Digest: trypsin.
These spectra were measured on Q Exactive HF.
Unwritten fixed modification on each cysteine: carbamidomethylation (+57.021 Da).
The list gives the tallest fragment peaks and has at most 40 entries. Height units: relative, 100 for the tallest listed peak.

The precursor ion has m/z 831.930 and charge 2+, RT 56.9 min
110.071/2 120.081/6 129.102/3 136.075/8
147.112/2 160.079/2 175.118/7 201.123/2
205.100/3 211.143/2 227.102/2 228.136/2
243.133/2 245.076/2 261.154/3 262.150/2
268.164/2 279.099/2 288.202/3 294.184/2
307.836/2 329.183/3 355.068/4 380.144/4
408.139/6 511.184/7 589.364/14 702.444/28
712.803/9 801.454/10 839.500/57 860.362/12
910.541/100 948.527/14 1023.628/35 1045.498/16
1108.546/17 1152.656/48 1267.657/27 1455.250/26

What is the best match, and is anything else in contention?
MTYDEIAHILSTLR (very high, 99%)

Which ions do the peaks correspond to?
110.071 = immonium H, 136.075 = immonium Y, 175.118 = y1+, 201.123 = internal-LS, 205.100 = a2+, 243.133 = internal-EI, 245.076 = internal-DE, 288.202 = y2+, 380.144 = internal-TYD, 408.139 = internal-YDE, 511.184 = b4+, 589.364 = y5+, 702.444 = y6+, 839.500 = y7+, 910.541 = y8+, 1023.628 = y9+, 1152.656 = y10+

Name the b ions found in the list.
b4.

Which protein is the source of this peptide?
Glutamate--cysteine ligase (PPAR00522_LOCUS14924, A0A7S0V987, Polytomella parva), residues 88 to 101.